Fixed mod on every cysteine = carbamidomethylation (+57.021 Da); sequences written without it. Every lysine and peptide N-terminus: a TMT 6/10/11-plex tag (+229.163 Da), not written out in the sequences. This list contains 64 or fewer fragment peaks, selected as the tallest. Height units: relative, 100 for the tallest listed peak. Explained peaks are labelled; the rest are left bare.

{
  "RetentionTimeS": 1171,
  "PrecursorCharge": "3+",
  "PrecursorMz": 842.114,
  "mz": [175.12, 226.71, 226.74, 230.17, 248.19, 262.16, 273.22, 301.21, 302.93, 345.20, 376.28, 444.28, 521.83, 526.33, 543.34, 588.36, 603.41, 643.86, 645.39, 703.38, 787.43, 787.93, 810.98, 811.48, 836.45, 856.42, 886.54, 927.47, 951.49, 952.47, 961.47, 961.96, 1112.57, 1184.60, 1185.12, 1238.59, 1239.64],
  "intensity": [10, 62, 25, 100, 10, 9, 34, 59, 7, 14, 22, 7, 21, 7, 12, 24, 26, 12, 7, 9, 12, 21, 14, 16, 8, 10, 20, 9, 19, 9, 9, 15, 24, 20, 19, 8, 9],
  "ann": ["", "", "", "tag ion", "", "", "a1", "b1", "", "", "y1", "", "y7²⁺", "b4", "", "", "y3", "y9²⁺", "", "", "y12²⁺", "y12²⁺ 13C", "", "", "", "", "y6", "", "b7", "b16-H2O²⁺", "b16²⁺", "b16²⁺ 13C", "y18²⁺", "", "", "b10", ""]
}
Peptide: APAGFYDTADEDRPADQVK
ID confidence: near certain
Mods: only the fixed ones
Chemical formula: C105[13C]8H172N26[15N]2O37
Intensity explained: 58%
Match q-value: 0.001
Precursor neutral mass: 2523.320 Da

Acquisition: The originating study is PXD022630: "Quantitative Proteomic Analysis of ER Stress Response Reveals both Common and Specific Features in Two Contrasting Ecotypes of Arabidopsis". Source species: Arabidopsis thaliana. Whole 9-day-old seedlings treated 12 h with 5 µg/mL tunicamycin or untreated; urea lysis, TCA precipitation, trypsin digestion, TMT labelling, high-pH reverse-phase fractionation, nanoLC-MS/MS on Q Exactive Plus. The digesting enzyme was trypsin. Fragmentation mode: HCD.